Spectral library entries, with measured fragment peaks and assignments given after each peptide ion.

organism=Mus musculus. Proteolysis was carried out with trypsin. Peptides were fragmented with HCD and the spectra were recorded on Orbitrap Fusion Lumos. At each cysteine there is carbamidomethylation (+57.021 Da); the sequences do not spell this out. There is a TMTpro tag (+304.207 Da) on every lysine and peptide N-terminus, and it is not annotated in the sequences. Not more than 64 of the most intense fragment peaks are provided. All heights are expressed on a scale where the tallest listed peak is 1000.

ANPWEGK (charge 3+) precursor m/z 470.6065
[102.055, 13] "imm(E)"
[125.071, 21]
[159.092, 64] "imm(W)"
[167.082, 12]
[170.060, 14]
[194.648, 11]
[226.164, 18] "y1^2"
[230.171, 40]
[232.177, 15]
[254.675, 16] "y2^2"
[256.145, 77] "PW-CO internal"
[271.667, 30]
[284.140, 62] "PW internal"
[294.178, 16]
[305.215, 58] "whole tag"
[316.180, 11]
[320.175, 14]
[348.257, 29] "a1"
[364.215, 14]
[364.706, 53]
[373.220, 68]
[376.252, 160] "b1"
[378.704, 33]
[388.288, 12]
[393.279, 19]
[445.274, 48]
[451.321, 71] "y1"
[462.300, 75] "a2"
[489.293, 38]
[490.295, 1000] "b2"
[507.341, 11]
[508.342, 339] "y2"
[587.349, 27] "b3"
[619.375, 67] "y3-H2O"
[637.385, 228] "y3"
[745.427, 20]
[773.416, 30]
[823.465, 16] "y4"
How sure: 0.99

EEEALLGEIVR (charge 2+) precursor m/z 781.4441
[110.071, 114]
[120.080, 175]
[136.075, 219]
[155.081, 89]
[158.964, 101]
[167.081, 77]
[175.119, 495] "y1"
[178.254, 186]
[178.264, 684]
[184.073, 116]
[205.690, 80]
[210.025, 98]
[216.766, 81]
[226.118, 155]
[229.107, 78]
[230.171, 338]
[250.118, 93]
[282.684, 88]
[289.926, 87]
[305.215, 346] "whole tag"
[323.224, 92]
[387.270, 140] "y3"
[388.286, 241]
[413.240, 94] "LLGE internal"
[434.255, 183] "b1"
[443.238, 77]
[451.319, 375]
[491.275, 115]
[546.354, 101]
[556.304, 100] "y5-NH3"
[583.931, 84]
[597.879, 106]
[611.872, 301]
[612.379, 357]
[625.378, 92]
[652.348, 125]
[652.847, 213]
[686.413, 146] "y6"
[692.344, 120] "b3"
[724.432, 113]
[724.931, 139]
[733.779, 77]
[735.146, 79]
[763.374, 285] "b4"
[763.460, 169]
[765.408, 116]
[773.961, 136]
[823.498, 107]
[870.540, 338] "y8"
[876.464, 435] "b5"
[913.473, 112]
[989.547, 101] "b6"
[999.578, 190] "y9"
[1046.565, 149] "b7"
[1128.631, 439] "y10"
[1175.617, 330] "b8"
[1303.690, 169]
[1332.708, 141]
[1384.723, 102]
[1387.723, 214]
[1389.723, 304]
[1401.737, 690]
[1404.750, 794]
[1407.760, 1000]
How sure: 0.99

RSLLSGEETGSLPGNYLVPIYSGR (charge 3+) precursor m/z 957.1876
[136.076, 44] "imm(Y)"
[155.082, 57] "PG internal"
[175.119, 65] "y1"
[178.260, 136]
[183.149, 90] "LP-CO internal"
[211.144, 60] "LP internal"
[230.170, 74]
[269.125, 237] "PGN internal"
[319.174, 56] "y3"
[323.225, 43]
[374.207, 45] "PIY internal"
[404.193, 141]
[415.161, 43]
[432.189, 129] "PGNY internal"
[451.321, 45]
[465.210, 49] "y4-NH3"
[482.236, 111] "y4"
[500.251, 107]
[517.277, 78]
[524.311, 90] "b7^2"
[528.245, 75]
[545.274, 106] "PGNYL internal"
[574.835, 52]
[588.831, 180] "b8^2"
[595.321, 59] "y5"
[632.340, 44]
[639.356, 123] "b9^2"
[644.341, 45] "PGNYLV internal"
[658.859, 67] "b10-H2O^2"
[667.867, 254] "b10^2"
[675.347, 109] "y6-NH3"
[688.379, 55]
[692.374, 1000] "y6"
[697.385, 199]
[702.377, 413] "b11-H2O^2"
[711.383, 522] "b11^2"
[745.422, 44]
[753.927, 80]
[757.492, 47] "b4-NH3"
[758.919, 71] "b12-H2O^2"
[767.927, 136] "b12^2"
[791.442, 290] "y7"
[901.982, 90] "b15^2"
[902.481, 120] "b15^2 isotope"
[904.527, 225] "y8"
[984.016, 63]
[1047.621, 56] "b7"
[1067.593, 123] "y9"
[1148.663, 44] "a8"
[1176.653, 66] "b8"
[1181.631, 64] "y10"
[1238.655, 142] "y11"
[1318.684, 55] "y12-NH3"
[1334.729, 44] "b10"
[1335.709, 602] "y12"
[1355.701, 53]
[1357.224, 43]
[1358.245, 49]
[1393.764, 94] "a11"
[1403.745, 68] "b11-H2O"
[1421.758, 123] "b11"
[1506.848, 225] "a12"
[1534.848, 75] "b12"
[1535.849, 83] "b12 isotope"
How sure: 0.99

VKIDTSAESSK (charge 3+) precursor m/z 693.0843
[178.167, 46]
[178.264, 71]
[230.170, 208]
[232.177, 182]
[305.215, 190] "whole tag"
[376.288, 90] "a1"
[388.288, 71]
[404.283, 219] "b1"
[418.796, 113] "b2^2"
[451.321, 186] "y1"
[475.339, 65] "b3^2"
[532.852, 517] "b4^2"
[538.353, 149] "y2"
[583.377, 87] "b5^2"
[612.896, 33]
[625.385, 263] "y3"
[626.892, 101] "b6^2"
[648.413, 43]
[662.413, 79] "b7^2"
[676.450, 38]
[677.456, 40]
[682.469, 47]
[687.079, 53] "prec-H2O^3"
[687.412, 104] "prec-NH3^3"
[726.932, 137] "b8^2"
[754.428, 154] "y4"
[770.451, 42] "b9^2"
[770.949, 53] "b9^2 isotope"
[790.537, 34]
[795.554, 38]
[825.465, 100] "y5"
[836.587, 40] "b2"
[837.485, 87] "y10^2"
[887.019, 59]
[887.521, 92]
[904.564, 85]
[905.564, 103]
[910.579, 107]
[912.498, 101] "y6"
[923.536, 63]
[924.037, 85]
[950.549, 94]
[953.056, 71]
[959.054, 442]
[959.555, 1000]
[962.063, 570]
[974.054, 36]
[976.560, 38]
[1013.545, 295] "y7"
[1064.697, 59] "b4"
[1128.571, 120] "y8"
[1241.657, 53] "y9"
[1293.723, 42]
[1452.859, 33] "b8"
[1686.931, 42]
[1694.958, 38]
[1739.960, 47]
[1740.942, 45]
[1750.978, 32]
[1751.980, 42]
[1756.968, 125]
[1757.968, 206]
[1767.999, 40]
[1768.998, 181]
How sure: 0.99

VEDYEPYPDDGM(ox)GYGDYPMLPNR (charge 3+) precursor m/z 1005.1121
[102.055, 44] "imm(E)"
[136.076, 269] "imm(Y)"
[149.122, 52]
[149.130, 95]
[149.140, 124]
[149.150, 258]
[149.160, 126]
[149.169, 68]
[149.178, 51]
[153.102, 43]
[175.119, 238] "y1"
[178.261, 256]
[201.105, 55] "PM-CO internal"
[212.103, 45] "PN internal"
[213.087, 53] "PD internal"
[229.100, 73] "PM internal"
[230.170, 69]
[233.129, 201] "PY-CO internal"
[261.123, 83] "PY internal"
[272.136, 45] "y2-NH3"
[305.214, 117] "whole tag"
[328.114, 153] "PDD internal"
[348.257, 54]
[352.161, 38]
[369.188, 199] "y3-NH3"
[376.288, 83] "a1"
[385.135, 102] "PDDG internal"
[386.215, 836] "y3"
[404.283, 290] "b1"
[433.172, 39] "GDYP internal"
[440.177, 59]
[451.319, 42]
[468.172, 93]
[499.297, 143] "y4"
[505.334, 39] "a2"
[525.193, 54]
[532.171, 49] "PDDGM(ox) internal"
[533.325, 135] "b2"
[571.186, 44]
[630.337, 118] "y5"
[648.353, 771] "b3"
[710.361, 52] "y6-NH3"
[724.261, 103]
[727.392, 571] "y6"
[734.255, 40]
[783.417, 102] "a4"
[811.416, 368] "b4"
[860.305, 80]
[873.431, 46] "y7-NH3"
[890.457, 656] "y7"
[912.466, 207] "a5"
[922.442, 44] "b5-H2O"
[924.307, 69]
[940.459, 1000] "b5"
[1014.497, 39]
[1037.511, 107] "b6"
[1062.504, 309] "y9"
[1172.580, 173] "a7"
[1182.561, 74] "b7-H2O"
[1200.575, 261] "b7"
[1225.569, 70] "y10"
[1226.577, 72] "y10 isotope"
[1282.586, 165] "y11"
[1749.753, 60] "y16-CH4SO"
How sure: 0.99